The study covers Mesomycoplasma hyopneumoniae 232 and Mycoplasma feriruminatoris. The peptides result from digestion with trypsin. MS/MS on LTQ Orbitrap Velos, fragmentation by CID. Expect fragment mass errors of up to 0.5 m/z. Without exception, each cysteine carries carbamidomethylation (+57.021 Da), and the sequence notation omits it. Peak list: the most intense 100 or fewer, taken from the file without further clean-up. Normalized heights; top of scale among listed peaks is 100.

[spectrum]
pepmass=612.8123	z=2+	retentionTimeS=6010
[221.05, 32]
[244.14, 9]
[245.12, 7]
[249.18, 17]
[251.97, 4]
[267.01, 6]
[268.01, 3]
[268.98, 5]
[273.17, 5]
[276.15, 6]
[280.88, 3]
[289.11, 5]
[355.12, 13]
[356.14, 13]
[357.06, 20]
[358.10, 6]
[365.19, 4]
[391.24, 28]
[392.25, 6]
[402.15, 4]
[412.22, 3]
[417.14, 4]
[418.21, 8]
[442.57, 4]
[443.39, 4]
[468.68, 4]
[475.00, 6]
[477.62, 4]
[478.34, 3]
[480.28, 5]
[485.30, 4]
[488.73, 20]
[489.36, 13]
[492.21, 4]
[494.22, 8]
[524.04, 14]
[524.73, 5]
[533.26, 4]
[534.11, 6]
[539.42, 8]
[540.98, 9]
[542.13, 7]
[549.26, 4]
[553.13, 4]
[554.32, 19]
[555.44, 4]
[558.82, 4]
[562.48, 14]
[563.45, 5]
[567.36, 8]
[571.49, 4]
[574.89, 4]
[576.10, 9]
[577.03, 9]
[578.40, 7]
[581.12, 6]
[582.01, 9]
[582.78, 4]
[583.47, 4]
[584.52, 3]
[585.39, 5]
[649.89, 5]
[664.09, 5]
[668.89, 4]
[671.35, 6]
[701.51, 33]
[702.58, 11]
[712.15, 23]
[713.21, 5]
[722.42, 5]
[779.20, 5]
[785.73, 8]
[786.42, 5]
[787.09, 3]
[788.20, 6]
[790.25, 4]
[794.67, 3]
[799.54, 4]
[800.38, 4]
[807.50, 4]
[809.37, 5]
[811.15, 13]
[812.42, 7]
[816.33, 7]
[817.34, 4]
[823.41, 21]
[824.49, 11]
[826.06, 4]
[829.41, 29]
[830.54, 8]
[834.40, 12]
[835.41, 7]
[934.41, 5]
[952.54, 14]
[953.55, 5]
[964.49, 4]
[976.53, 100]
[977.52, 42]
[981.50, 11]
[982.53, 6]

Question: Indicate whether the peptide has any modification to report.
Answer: No, there is none to report.

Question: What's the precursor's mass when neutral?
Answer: 1223.610 Da, found by subtracting 1.00728 from the m/z and multiplying the difference by 2.

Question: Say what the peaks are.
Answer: 244.14 = y2 +PK | 391.24 = y3 +F | 554.32 = y4 +Y | 701.51 = y5 +F | 829.41 = y6 +Q | 976.53 = y7 +F | 488.73 = y7++ | 562.48 = y8++ +F | 249.18 = b2 +TF | 671.35 = b5 +FQF | 834.40 = b6 +Y | 981.50 = b7 +F | 812.42 = y6-NH3 | 964.49 = b7-NH3 | 221.05 = a2 | 392.25 = y3 M+1 | 555.44 = y4 M+1 | 702.58 = y5 M+1 | 830.54 = y6 M+1 | 835.41 = b6 M+1 | 977.52 = y7 M+1 | 982.53 = b7 M+1

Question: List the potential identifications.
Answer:
1. TFFQFYFPK (confidence 90%)

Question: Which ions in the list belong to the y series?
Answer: y2, y3, y4, y5, y6, y7 and y8.

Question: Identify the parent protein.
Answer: Uncharacterized protein (mhp018, Q602D2, Mesomycoplasma hyopneumoniae), residues 251 to 259.

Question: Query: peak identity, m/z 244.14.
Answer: Ion: y2. m/z: 244.14. Corresponds to the last 2 residues (PK), charge 1+.